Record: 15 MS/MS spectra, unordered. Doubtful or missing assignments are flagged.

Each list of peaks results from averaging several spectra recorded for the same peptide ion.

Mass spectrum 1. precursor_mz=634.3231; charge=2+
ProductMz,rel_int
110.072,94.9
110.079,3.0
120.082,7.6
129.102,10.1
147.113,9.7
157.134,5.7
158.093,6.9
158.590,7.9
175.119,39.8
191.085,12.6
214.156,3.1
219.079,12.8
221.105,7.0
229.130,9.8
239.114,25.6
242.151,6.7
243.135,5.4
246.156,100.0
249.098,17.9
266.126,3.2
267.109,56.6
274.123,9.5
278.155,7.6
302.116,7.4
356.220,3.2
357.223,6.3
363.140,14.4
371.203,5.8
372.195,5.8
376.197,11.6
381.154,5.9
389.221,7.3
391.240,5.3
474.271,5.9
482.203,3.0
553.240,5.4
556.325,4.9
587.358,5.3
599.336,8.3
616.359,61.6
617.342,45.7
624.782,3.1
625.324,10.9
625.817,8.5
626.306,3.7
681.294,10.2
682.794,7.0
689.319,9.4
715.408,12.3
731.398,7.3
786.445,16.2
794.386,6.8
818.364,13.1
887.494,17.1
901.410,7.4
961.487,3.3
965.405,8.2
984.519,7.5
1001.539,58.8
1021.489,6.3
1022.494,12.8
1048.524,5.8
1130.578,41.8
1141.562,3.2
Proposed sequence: HENTAQIIDAR (0.99)
Ion assignments:
m/z 175.119: y1+
m/z 246.156: y2+
m/z 474.271: y4+
m/z 587.358: y5+
m/z 715.408: y6+
m/z 786.445: y7+
m/z 887.494: y8+
m/z 1001.539: y9+
m/z 1130.578: y10+
m/z 267.109: b2+
m/z 381.154: b3+
m/z 482.203: b4+
m/z 553.240: b5+
m/z 681.294: b6+
m/z 794.386: b7+
m/z 1022.494: b9+
m/z 158.093: y1-NH3+
m/z 229.130: y2-NH3+
m/z 984.519: y9-NH3+
m/z 249.098: b2-H2O+
m/z 363.140: b3-H2O+
m/z 239.114: a2+
m/z 625.324: precursor-H2O++
m/z 625.817: precursor-NH3++
m/z 214.156: QI-CO internal
m/z 242.151: QI internal
m/z 110.072: H immonium

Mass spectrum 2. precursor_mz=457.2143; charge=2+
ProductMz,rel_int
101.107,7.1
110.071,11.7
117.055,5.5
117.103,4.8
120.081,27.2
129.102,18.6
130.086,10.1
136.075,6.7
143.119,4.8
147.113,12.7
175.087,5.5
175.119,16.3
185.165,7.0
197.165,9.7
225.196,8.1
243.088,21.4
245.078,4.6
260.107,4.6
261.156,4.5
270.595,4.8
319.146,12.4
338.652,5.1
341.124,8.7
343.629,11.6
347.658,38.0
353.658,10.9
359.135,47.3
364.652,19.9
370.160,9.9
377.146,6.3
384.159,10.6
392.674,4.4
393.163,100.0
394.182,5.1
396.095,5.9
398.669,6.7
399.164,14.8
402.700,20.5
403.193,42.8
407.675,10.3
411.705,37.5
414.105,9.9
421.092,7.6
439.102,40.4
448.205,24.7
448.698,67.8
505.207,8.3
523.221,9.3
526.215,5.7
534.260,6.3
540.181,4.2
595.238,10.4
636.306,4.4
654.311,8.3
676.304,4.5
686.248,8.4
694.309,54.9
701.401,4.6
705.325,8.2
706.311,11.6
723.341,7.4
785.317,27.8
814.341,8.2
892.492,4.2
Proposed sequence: VC[Carbamidomethyl]LELGGK and a potassium ion in place of a proton (+37.956 Da), position not fixed by the fragments (0.99)
Ion assignments:
m/z 147.113: y1+
m/z 261.156: y3+
m/z 654.311: y6+
m/z 814.341: y7+
m/z 407.675: y7++
m/z 260.107: b2+
m/z 540.181: b4+
m/z 129.102: y1-H2O+
m/z 130.086: y1-NH3+
m/z 523.221: y5-H2O+
m/z 636.306: y6-H2O+
m/z 319.146: y6-NH3++
m/z 398.669: y7-H2O++
m/z 399.164: y7-NH3++
m/z 448.205: precursor-H2O++
m/z 448.698: precursor-NH3++
m/z 101.107: K immonium

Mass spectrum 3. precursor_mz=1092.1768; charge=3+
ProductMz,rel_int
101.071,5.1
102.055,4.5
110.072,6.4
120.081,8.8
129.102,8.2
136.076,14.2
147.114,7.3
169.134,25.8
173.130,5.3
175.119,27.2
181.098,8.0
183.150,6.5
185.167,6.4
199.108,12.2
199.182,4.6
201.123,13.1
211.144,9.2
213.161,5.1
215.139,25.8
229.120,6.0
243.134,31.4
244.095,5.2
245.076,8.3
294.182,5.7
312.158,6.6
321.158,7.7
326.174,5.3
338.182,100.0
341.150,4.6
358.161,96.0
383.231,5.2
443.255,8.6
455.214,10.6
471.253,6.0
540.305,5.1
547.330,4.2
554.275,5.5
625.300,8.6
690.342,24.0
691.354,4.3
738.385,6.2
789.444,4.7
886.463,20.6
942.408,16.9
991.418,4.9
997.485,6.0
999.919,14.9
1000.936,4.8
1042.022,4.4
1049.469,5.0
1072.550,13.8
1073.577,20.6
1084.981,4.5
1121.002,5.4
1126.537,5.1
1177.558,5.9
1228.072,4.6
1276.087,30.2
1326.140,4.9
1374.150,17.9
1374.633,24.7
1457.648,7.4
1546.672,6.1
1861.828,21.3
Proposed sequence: LEDLPVPTIAAVNGY[Phospho]ALGGGC[Carbamidomethyl]EC[Carbamidomethyl]VLATDYR (0.65); else LEDLPVPT[Phospho]IAAVNGYALGGGC[Carbamidomethyl]EC[Carbamidomethyl]VLATDYR (0.25)
The peaks do not settle the modification site.
Ion assignments under the best match:
m/z 175.119: y1+
m/z 338.182: y2+
m/z 554.275: y4+
m/z 625.300: y5+
m/z 738.385: y6+
m/z 997.485: y8+
m/z 1126.537: y9+
m/z 1457.648: y13+
m/z 243.134: b2+
m/z 358.161: b3+
m/z 471.253: b4+
m/z 321.158: y2-NH3+
m/z 215.139: a2+
m/z 443.255: a4+
m/z 181.098: PT-H2O internal
m/z 183.150: LP-CO internal
m/z 185.167: VL-CO internal
m/z 199.108: PT internal
m/z 201.123: DL-CO internal
m/z 211.144: LP internal
m/z 213.161: VL internal
m/z 229.120: DL internal
m/z 245.076: ED internal
m/z 294.182: PVP internal
m/z 326.174: DLP internal
m/z 383.231: PTIA internal
m/z 455.214: EDLP internal
m/z 102.055: E immonium
m/z 136.076: Y immonium

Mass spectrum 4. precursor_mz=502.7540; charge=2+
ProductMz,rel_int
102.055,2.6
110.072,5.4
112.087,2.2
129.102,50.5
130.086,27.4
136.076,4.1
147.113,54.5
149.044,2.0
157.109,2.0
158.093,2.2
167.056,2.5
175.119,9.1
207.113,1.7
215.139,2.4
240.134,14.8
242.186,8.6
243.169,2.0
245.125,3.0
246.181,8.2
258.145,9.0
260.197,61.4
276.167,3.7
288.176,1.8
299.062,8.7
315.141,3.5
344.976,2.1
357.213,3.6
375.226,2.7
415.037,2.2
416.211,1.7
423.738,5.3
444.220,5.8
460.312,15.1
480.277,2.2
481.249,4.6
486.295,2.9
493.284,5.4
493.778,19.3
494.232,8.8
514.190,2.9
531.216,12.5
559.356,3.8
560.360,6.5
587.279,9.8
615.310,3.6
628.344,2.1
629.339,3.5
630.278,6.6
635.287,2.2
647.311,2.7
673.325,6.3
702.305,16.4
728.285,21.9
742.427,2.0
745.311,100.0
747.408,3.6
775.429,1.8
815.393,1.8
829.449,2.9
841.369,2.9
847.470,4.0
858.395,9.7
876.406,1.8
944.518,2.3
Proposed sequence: DR[Carbamyl]SEVDLK (0.99)
Ion assignments:
m/z 147.113: y1+
m/z 260.197: y2+
m/z 375.226: y3+
m/z 315.141: b2+
m/z 531.216: b4+
m/z 630.278: b5+
m/z 745.311: b6+
m/z 858.395: b7+
m/z 129.102: y1-H2O+
m/z 130.086: y1-NH3+
m/z 242.186: y2-H2O+
m/z 243.169: y2-NH3+
m/z 357.213: y3-H2O+
m/z 514.190: b4-NH3+
m/z 728.285: b6-NH3+
m/z 841.369: b7-NH3+
m/z 102.055: E immonium

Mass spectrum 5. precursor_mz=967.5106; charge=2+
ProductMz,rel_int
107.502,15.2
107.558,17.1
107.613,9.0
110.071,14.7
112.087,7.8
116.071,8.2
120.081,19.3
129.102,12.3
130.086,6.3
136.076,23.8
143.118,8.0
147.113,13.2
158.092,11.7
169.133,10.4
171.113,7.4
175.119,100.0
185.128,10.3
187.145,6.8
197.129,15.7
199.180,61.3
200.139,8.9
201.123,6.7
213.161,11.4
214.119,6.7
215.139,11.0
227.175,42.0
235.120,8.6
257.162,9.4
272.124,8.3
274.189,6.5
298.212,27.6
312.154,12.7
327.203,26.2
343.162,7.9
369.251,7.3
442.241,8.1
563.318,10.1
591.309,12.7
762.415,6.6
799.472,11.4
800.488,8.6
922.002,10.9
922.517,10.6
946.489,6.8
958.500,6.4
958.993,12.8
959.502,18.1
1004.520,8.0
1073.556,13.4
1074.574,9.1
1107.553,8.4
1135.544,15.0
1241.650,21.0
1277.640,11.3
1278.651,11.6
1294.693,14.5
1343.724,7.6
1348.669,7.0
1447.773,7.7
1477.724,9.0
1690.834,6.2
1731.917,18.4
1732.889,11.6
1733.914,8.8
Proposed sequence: LIAAAEAC[Carbamidomethyl]IAELNLNAVR plus a sodium ion in place of a proton (+21.982 Da), site not determined (0.90)
Ion assignments:
m/z 175.119: y1+
m/z 274.189: y2+
m/z 799.472: y7+
m/z 1343.724: y12+
m/z 227.175: b2+
m/z 298.212: b3+
m/z 369.251: b4+
m/z 591.309: b6+
m/z 1135.544: b11+
m/z 158.092: y1-NH3+
m/z 257.162: y2-NH3+
m/z 442.241: y4-NH3+
m/z 1477.724: y13-NH3+
m/z 1690.834: y16-NH3+
m/z 199.180: a2+
m/z 563.318: a6+
m/z 1107.553: a11+
m/z 958.500: precursor-H2O++
m/z 958.993: precursor-NH3++
m/z 214.119: AAA internal
m/z 327.203: IAAA internal
m/z 112.087: R-NH3 immonium
m/z 800.488: y7+ 13C
m/z 959.502: precursor-NH3++ 13C

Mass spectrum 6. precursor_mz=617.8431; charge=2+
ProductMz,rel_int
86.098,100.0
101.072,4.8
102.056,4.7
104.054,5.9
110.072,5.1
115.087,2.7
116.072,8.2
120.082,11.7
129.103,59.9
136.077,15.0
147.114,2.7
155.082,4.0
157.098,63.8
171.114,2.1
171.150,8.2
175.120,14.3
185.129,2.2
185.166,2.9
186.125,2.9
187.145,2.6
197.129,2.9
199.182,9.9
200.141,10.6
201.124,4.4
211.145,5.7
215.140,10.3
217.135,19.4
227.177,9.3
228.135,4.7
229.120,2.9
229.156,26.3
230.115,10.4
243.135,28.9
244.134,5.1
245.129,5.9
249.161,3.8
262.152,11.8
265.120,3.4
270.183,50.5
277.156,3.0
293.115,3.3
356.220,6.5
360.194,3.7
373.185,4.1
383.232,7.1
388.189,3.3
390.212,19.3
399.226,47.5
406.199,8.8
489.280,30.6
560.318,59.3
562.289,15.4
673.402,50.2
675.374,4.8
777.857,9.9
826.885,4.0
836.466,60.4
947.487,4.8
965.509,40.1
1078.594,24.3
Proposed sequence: [Carbamyl]-ILEYLAVQSR (0.99)
Ion assignments:
m/z 175.120: y1+
m/z 262.152: y2+
m/z 390.212: y3+
m/z 489.280: y4+
m/z 560.318: y5+
m/z 673.402: y6+
m/z 836.466: y7+
m/z 965.509: y8+
m/z 1078.594: y9+
m/z 157.098: b1+
m/z 270.183: b2+
m/z 399.226: b3+
m/z 562.289: b4+
m/z 675.374: b5+
m/z 245.129: y2-NH3+
m/z 373.185: y3-NH3+
m/z 129.103: a1+
m/z 171.114: AV internal
m/z 185.129: LA internal
m/z 200.141: VQ-CO internal
m/z 215.140: LE-CO internal
m/z 228.135: VQ internal
m/z 243.135: LE internal
m/z 249.161: YL-CO internal
m/z 265.120: EY-CO internal
m/z 277.156: YL internal
m/z 293.115: EY internal
m/z 388.189: LEY-H2O internal
m/z 406.199: LEY internal
m/z 86.098: L/I immonium
m/z 101.072: Q immonium
m/z 102.056: E immonium
m/z 136.077: Y immonium
m/z 244.134: LE internal 13C

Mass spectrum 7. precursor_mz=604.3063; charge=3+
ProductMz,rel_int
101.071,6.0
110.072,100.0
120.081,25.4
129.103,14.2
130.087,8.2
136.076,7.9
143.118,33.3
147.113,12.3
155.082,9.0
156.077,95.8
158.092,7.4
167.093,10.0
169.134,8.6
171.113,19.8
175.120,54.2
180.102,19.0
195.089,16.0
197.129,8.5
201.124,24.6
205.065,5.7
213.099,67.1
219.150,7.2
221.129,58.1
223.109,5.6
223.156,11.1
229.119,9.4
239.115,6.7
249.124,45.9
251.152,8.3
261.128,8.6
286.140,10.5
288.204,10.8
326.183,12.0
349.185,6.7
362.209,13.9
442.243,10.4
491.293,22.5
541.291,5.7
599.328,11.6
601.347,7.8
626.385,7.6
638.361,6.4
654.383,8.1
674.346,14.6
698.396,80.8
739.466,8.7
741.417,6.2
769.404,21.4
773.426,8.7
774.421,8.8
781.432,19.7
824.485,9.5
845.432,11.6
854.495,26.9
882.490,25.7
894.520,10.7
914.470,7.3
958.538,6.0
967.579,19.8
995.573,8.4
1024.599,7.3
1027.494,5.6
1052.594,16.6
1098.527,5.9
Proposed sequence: AVATEQLANQADHLSSR (0.90)
Ion assignments:
m/z 175.120: y1+
m/z 349.185: y3+
m/z 599.328: y5+
m/z 1027.494: y9+
m/z 1098.527: y10+
m/z 171.113: b2+
m/z 158.092: y1-NH3+
m/z 143.118: a2+
m/z 101.071: Q immonium
m/z 110.072: H immonium

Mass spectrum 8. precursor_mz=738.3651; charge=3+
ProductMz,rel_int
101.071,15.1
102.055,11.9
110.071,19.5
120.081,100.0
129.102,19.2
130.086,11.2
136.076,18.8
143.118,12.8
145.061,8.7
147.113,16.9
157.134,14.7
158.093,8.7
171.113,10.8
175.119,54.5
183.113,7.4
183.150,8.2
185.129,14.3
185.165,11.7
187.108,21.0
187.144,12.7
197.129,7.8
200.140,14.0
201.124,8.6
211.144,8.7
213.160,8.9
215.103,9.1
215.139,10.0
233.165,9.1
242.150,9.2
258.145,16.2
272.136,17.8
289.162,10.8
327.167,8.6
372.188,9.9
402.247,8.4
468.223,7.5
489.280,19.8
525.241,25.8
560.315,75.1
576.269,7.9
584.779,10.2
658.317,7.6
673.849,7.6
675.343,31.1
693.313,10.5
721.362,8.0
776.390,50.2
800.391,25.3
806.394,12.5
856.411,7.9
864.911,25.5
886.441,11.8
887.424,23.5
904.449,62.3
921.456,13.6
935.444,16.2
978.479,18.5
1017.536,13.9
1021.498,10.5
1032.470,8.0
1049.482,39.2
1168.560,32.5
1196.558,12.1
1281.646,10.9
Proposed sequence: SGLNLEGLENFIQTDASINR with a sodium ion in place of a proton (+21.982 Da) (unlocalised) (0.99)
Ion assignments:
m/z 175.119: y1+
m/z 289.162: y2+
m/z 402.247: y3+
m/z 489.280: y4+
m/z 560.315: y5+
m/z 675.343: y6+
m/z 776.390: y7+
m/z 904.449: y8+
m/z 1017.536: y9+
m/z 864.911: y15++
m/z 921.456: y16++
m/z 978.479: y17++
m/z 145.061: b2+
m/z 258.145: b3+
m/z 372.188: b4+
m/z 693.313: b7+
m/z 935.444: b9+
m/z 1049.482: b10+
m/z 1196.558: b11+
m/z 158.093: y1-NH3+
m/z 272.136: y2-NH3+
m/z 658.317: y6-NH3+
m/z 886.441: y8-H2O+
m/z 887.424: y8-NH3+
m/z 1032.470: b10-NH3+
m/z 1021.498: a10+
m/z 1168.560: a11+
m/z 143.118: GL-CO internal
m/z 171.113: GL internal
m/z 183.113: SI-H2O internal
m/z 201.124: SI internal
m/z 242.150: IQ internal
m/z 101.071: Q immonium
m/z 102.055: E immonium
m/z 120.081: F immonium

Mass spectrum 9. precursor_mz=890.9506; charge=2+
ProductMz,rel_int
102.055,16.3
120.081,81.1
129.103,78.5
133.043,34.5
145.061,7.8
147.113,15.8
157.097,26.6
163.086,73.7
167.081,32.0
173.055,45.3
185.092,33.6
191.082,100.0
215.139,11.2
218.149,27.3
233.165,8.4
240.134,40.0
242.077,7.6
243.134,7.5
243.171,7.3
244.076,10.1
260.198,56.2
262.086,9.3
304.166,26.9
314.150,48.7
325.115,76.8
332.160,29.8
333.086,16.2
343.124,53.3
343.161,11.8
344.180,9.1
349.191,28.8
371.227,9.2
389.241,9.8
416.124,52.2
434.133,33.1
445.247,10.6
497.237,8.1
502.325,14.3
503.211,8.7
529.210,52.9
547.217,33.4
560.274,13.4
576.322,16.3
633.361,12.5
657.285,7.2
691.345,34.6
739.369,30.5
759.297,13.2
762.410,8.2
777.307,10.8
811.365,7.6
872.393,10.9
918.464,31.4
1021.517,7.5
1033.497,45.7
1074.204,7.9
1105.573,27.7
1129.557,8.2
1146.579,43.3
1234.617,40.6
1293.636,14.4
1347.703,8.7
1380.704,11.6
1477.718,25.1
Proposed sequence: [Carbamyl]-FLPSFIDNIDNLMAK (0.99)
Ion assignments:
m/z 147.113: y1+
m/z 218.149: y2+
m/z 349.191: y3+
m/z 576.322: y5+
m/z 691.345: y6+
m/z 918.464: y8+
m/z 1033.497: y9+
m/z 1146.579: y10+
m/z 1293.636: y11+
m/z 1477.718: y13+
m/z 739.369: y13++
m/z 191.082: b1+
m/z 304.166: b2+
m/z 129.103: y1-H2O+
m/z 332.160: y3-NH3+
m/z 445.247: y4-NH3+
m/z 1129.557: y10-NH3+
m/z 163.086: a1+
m/z 343.161: IDN internal
m/z 560.274: PSFID internal
m/z 120.081: F immonium

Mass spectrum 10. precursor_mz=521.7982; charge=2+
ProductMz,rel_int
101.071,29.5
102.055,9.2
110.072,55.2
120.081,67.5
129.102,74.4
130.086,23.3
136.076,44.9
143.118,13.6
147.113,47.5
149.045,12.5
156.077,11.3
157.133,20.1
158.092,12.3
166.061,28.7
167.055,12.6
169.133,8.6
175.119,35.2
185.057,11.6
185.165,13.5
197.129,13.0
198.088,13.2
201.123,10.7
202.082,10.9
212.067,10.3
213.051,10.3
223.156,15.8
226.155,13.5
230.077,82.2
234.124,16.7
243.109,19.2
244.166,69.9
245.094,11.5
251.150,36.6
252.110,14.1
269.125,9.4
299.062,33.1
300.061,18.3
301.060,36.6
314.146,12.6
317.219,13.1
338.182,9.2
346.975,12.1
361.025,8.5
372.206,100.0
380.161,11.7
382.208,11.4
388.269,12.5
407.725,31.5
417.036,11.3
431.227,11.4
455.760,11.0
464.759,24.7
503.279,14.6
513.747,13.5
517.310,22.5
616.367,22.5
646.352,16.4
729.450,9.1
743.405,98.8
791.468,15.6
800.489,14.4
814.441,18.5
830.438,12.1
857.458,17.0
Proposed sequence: [Carbamidomethyl]-ANALLADGLK (0.90)
Ion assignments:
m/z 147.113: y1+
m/z 317.219: y3+
m/z 503.279: y5+
m/z 616.367: y6+
m/z 729.450: y7+
m/z 800.489: y8+
m/z 243.109: b2+
m/z 314.146: b3+
m/z 129.102: y1-H2O+
m/z 130.086: y1-NH3+
m/z 101.071: a1+

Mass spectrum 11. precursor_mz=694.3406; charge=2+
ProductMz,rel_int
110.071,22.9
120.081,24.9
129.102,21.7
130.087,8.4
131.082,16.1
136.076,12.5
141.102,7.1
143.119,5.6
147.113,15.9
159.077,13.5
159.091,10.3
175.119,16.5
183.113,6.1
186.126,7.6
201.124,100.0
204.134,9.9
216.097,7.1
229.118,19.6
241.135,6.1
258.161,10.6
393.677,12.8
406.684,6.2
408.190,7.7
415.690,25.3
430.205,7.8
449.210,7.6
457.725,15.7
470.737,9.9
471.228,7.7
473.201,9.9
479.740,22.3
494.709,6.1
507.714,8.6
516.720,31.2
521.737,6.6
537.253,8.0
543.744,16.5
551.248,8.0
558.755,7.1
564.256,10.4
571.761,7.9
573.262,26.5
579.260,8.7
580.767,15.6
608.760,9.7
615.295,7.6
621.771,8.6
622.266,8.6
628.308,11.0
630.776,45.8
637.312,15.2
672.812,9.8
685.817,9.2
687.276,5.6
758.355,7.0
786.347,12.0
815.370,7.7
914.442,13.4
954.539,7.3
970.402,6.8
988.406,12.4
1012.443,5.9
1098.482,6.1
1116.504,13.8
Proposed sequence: SAGSSFEFIESVK (0.90)
Ion assignments:
m/z 147.113: y1+
m/z 615.295: y11++
m/z 159.077: b2+
m/z 216.097: b3+
m/z 129.102: y1-H2O+
m/z 130.087: y1-NH3+
m/z 131.082: a2+
m/z 685.817: precursor-NH3++
m/z 120.081: F immonium

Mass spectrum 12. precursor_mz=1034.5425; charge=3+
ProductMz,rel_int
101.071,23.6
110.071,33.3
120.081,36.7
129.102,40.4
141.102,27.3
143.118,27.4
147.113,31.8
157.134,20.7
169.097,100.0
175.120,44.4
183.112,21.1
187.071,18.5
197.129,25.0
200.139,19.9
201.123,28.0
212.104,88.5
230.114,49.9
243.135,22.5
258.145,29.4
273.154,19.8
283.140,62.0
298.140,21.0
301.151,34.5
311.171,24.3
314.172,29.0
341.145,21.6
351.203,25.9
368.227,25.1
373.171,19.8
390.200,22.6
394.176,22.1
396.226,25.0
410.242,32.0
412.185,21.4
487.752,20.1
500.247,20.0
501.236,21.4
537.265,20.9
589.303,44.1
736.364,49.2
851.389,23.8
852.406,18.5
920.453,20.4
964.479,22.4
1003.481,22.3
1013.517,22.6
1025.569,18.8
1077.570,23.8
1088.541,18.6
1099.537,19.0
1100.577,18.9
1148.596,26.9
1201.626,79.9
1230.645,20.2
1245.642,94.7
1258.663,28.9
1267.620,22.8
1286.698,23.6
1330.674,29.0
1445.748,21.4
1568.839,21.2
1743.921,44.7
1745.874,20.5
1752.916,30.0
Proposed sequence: AGTALEPALQNVAIGVTDIPALLDFAQNEK with a sodium ion in place of a proton (+21.982 Da); the site is not settled (0.90)
Ion assignments:
m/z 147.113: y1+
m/z 390.200: y3+
m/z 589.303: y5+
m/z 736.364: y6+
m/z 851.389: y7+
m/z 964.479: y8+
m/z 1077.570: y9+
m/z 1148.596: y10+
m/z 1245.642: y11+
m/z 230.114: b3+
m/z 301.151: b4+
m/z 1088.541: b11+
m/z 1258.663: b13+
m/z 1743.921: b18+
m/z 129.102: y1-H2O+
m/z 258.145: y2-H2O+
m/z 373.171: y3-NH3+
m/z 500.247: y4-H2O+
m/z 501.236: y4-NH3+
m/z 212.104: b3-H2O+
m/z 283.140: b4-H2O+
m/z 396.226: b5-H2O+
m/z 101.071: a2+
m/z 273.154: a4+
m/z 1230.645: a13+
m/z 141.102: PA-CO internal
m/z 169.097: PA internal
m/z 183.112: VT-H2O internal
m/z 201.123: VT internal
m/z 410.242: PALQ internal
m/z 120.081: F immonium
m/z 852.406: y7+ 13C

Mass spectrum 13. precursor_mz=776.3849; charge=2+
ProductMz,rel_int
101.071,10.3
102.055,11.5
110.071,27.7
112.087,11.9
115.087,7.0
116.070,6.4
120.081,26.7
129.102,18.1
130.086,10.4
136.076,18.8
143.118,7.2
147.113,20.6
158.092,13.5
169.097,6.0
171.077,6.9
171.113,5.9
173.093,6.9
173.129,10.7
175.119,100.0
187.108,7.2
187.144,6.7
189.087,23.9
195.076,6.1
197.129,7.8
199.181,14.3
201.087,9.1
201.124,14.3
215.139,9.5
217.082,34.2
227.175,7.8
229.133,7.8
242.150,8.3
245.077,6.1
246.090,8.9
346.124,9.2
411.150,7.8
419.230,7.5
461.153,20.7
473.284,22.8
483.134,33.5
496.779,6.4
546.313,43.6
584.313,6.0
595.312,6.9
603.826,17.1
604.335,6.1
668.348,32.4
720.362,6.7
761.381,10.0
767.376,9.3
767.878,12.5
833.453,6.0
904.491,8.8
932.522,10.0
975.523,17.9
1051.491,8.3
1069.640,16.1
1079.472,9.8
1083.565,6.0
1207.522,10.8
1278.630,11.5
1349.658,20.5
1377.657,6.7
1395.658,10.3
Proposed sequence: SEEDVAALLEAGVAR, carrying a sodium ion in place of a proton (+21.982 Da) at an undetermined site (0.90)
Ion assignments:
m/z 175.119: y1+
m/z 473.284: y5+
m/z 1069.640: y11+
m/z 603.826: y12++
m/z 668.348: y13++
m/z 217.082: b2+
m/z 346.124: b3+
m/z 483.134: b4+
m/z 1079.472: b10+
m/z 1377.657: b14+
m/z 158.092: y1-NH3+
m/z 229.133: y2-NH3+
m/z 584.313: y6-H2O+
m/z 595.312: y12-NH3++
m/z 189.087: a2+
m/z 1051.491: a10+
m/z 1349.658: a14+
m/z 767.376: precursor-H2O++
m/z 767.878: precursor-NH3++
m/z 143.118: VA-CO internal
m/z 171.113: VA internal
m/z 173.093: EA-CO internal
m/z 199.181: LL-CO internal
m/z 201.087: EA internal
m/z 227.175: LL internal
m/z 242.150: VAA internal
m/z 102.055: E immonium
m/z 112.087: R-NH3 immonium
m/z 604.335: y12++ 13C

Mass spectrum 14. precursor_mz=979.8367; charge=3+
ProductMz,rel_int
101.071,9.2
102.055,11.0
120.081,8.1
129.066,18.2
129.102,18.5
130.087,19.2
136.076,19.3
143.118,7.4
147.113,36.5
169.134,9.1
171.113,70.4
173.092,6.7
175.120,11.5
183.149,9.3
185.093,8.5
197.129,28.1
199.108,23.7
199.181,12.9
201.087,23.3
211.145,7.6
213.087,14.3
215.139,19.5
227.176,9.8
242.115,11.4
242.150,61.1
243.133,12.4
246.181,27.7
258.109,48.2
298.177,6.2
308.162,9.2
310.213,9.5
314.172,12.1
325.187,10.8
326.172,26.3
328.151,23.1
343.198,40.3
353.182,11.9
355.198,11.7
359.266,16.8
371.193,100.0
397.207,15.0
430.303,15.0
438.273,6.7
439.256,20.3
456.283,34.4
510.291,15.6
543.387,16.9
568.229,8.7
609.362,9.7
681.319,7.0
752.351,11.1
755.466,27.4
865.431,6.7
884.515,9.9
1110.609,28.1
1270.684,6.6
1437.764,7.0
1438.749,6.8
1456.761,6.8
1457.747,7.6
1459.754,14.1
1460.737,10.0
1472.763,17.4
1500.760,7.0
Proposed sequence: LGAEIIGTTLSGYTTPETPEEPDLALVK + a sodium ion in place of a proton (+21.982 Da) (site open) (0.90)
Ion assignments:
m/z 147.113: y1+
m/z 246.181: y2+
m/z 359.266: y3+
m/z 430.303: y4+
m/z 543.387: y5+
m/z 755.466: y7+
m/z 884.515: y8+
m/z 1110.609: y10+
m/z 171.113: b2+
m/z 242.150: b3+
m/z 371.193: b4+
m/z 129.102: y1-H2O+
m/z 130.087: y1-NH3+
m/z 353.182: b4-H2O+
m/z 143.118: a2+
m/z 343.198: a4+
m/z 101.071: GA-CO internal
m/z 129.066: GA internal
m/z 173.092: AE-CO internal
m/z 185.093: PD-CO internal
m/z 197.129: TL-H2O internal
m/z 199.108: TP internal
m/z 199.181: II-CO internal
m/z 201.087: AE internal
m/z 213.087: PD internal
m/z 215.139: TL internal
m/z 227.176: II internal
m/z 243.133: EI internal
m/z 258.109: GAE internal
m/z 314.172: AEI internal
m/z 326.172: PDL internal
m/z 328.151: TPE internal
m/z 397.207: PDLA internal
m/z 510.291: PDLAL internal
m/z 568.229: PEEPD internal
m/z 609.362: PDLALV internal
m/z 681.319: PEEPDL internal
m/z 102.055: E immonium
m/z 136.076: Y immonium

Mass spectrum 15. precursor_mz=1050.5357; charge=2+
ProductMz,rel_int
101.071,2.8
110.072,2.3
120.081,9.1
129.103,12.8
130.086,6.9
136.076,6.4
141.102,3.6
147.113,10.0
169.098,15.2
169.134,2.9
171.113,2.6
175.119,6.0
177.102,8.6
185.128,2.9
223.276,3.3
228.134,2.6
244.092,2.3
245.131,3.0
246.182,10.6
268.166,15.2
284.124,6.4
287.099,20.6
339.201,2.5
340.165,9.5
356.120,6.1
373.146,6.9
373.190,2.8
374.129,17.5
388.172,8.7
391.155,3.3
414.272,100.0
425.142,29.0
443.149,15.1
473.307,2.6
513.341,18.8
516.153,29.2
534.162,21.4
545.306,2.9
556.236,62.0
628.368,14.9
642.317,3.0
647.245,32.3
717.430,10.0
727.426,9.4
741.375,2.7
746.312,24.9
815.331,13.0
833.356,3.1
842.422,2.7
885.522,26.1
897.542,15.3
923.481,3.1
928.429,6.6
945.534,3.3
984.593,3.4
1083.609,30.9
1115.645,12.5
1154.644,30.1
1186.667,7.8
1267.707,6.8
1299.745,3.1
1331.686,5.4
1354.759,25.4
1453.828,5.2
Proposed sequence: [Carbamyl]-GADSC[Carbamidomethyl]LVSIAGEGLVDVPAVK (0.99)
Ion assignments:
m/z 147.113: y1+
m/z 246.182: y2+
m/z 414.272: y4+
m/z 513.341: y5+
m/z 628.368: y6+
m/z 897.542: y9+
m/z 1083.609: y11+
m/z 1154.644: y12+
m/z 1354.759: y14+
m/z 1453.828: y15+
m/z 287.099: b3+
m/z 374.129: b4+
m/z 534.162: b5+
m/z 647.245: b6+
m/z 746.312: b7+
m/z 129.103: y1-H2O+
m/z 130.086: y1-NH3+
m/z 356.120: b4-H2O+
m/z 516.153: b5-H2O+
m/z 815.331: b8-H2O+
m/z 928.429: b9-H2O+
m/z 141.102: PA-CO internal
m/z 169.098: PA internal
m/z 171.113: GL internal
m/z 185.128: IA internal
m/z 244.092: GEG internal
m/z 268.166: VPA internal
m/z 373.190: C[Carbamidomethyl]LV internal

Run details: The sample derives from Escherichia coli. Method used for fragmentation: HCD.